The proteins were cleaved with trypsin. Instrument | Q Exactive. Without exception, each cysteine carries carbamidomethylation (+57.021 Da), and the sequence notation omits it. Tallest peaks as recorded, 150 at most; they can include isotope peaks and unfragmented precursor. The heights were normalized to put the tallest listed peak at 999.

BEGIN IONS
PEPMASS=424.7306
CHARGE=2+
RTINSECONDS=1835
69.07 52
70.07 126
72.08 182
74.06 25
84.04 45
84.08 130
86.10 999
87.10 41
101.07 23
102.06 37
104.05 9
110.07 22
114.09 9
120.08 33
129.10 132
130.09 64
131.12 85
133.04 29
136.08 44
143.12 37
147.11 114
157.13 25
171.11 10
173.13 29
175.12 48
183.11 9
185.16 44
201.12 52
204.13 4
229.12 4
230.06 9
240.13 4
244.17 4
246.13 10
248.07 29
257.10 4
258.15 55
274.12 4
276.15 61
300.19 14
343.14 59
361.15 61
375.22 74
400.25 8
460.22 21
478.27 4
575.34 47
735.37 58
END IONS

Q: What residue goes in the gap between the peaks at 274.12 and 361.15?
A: Subtraction gives 87.03, which matches the residue mass of serine (S) (87.03).

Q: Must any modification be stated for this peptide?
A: No, none to report.

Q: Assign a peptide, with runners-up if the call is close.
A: ICSIVEK
Match confidence: 0.99

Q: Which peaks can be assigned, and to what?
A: 72.08 (V immonium) | 84.04 (E-H2O immonium) | 84.08 (K-NH3 immonium) | 86.10 (L/I immonium) | 87.10 (L/I immonium 13C) | 102.06 (E immonium) | 129.10 (y1-H2O) | 130.09 (y1-NH3) | 133.04 (C(cam) immonium) | 147.11 (y1) | 173.13 (internal SI-CO) | 183.11 (internal SI-H2O) | 201.12 (internal SI) | 229.12 (internal VE) | 230.06 (internal CS-H2O) | 246.13 (a2) | 248.07 (internal CS) | 258.15 (y2-H2O) | 274.12 (b2) | 276.15 (y2) | 300.19 (internal SIV) | 343.14 (b3-H2O) | 361.15 (b3) | 375.22 (y3) | 460.22 (internal CSIV) | 575.34 (y5) | 735.37 (y6)

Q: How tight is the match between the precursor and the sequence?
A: The calculated m/z is 424.7309, so the error is -0.8 ppm.

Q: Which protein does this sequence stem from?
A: AP-1 complex subunit gamma-2 (At1g60070, Q9ZUI6), residues 408 to 414 (not unique: other genes encoding it, 4).

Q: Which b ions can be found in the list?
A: b2 and b3.

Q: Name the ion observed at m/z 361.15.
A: The ion observed at m/z 361.15 is b3. It represents the first 3 residues (ICS), charge 1+.